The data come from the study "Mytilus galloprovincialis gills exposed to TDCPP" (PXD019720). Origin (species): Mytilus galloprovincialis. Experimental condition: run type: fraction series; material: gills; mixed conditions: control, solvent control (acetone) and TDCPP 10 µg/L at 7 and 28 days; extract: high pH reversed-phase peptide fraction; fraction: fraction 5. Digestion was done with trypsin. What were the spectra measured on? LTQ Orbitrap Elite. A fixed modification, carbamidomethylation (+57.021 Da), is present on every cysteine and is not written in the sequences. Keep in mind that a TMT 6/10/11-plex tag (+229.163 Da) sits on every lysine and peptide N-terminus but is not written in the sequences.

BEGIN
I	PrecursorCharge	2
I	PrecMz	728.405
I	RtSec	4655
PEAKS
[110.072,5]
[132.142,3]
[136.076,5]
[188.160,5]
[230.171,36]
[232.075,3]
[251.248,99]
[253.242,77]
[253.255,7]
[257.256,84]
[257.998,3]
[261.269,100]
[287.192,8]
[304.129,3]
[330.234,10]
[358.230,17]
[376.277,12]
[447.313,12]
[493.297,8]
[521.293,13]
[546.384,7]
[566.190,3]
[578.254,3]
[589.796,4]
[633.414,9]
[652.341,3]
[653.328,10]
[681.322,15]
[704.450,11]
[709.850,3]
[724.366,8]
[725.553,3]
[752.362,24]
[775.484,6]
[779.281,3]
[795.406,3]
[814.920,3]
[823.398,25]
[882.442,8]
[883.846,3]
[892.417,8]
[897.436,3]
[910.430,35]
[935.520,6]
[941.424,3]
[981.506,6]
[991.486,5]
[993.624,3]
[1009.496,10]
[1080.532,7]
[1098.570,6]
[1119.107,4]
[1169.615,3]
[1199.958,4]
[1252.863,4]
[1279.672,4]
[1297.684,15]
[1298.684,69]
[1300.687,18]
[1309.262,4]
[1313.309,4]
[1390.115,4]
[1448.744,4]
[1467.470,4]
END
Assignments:
m/z 376.277: y1 +K
m/z 447.313: y2 +A
m/z 546.384: y3 +V
m/z 633.414: y4 +S
m/z 704.450: y5 +A
m/z 775.484: y6 +A
m/z 935.520: y7 +C
m/z 1098.570: y8 +Y
m/z 1169.615: y9 +A
m/z 287.192: b1 +G
m/z 358.230: b2 +A
m/z 521.293: b3 +Y
m/z 681.322: b4 +C
m/z 752.362: b5 +A
m/z 823.398: b6 +A
m/z 910.430: b7 +S
m/z 1009.496: b8 +V
m/z 1080.532: b9 +A
m/z 892.417: b7-H2O
m/z 991.486: b8-H2O
m/z 330.234: a2
m/z 493.297: a3
m/z 653.328: a4
m/z 724.366: a5
m/z 795.406: a6
m/z 981.506: a8
m/z 136.076: Imm-Y
m/z 230.171: intact tag
Sequence: GAYCAASVAK
ID confidence: 99%
Modified residues: only the fixed ones
Molecular formula: C58[13C]8H108N14[15N]2O18S
Matched intensity: 36%
Bond coverage: 9 of 9
Taxon: Mytilus galloprovincialis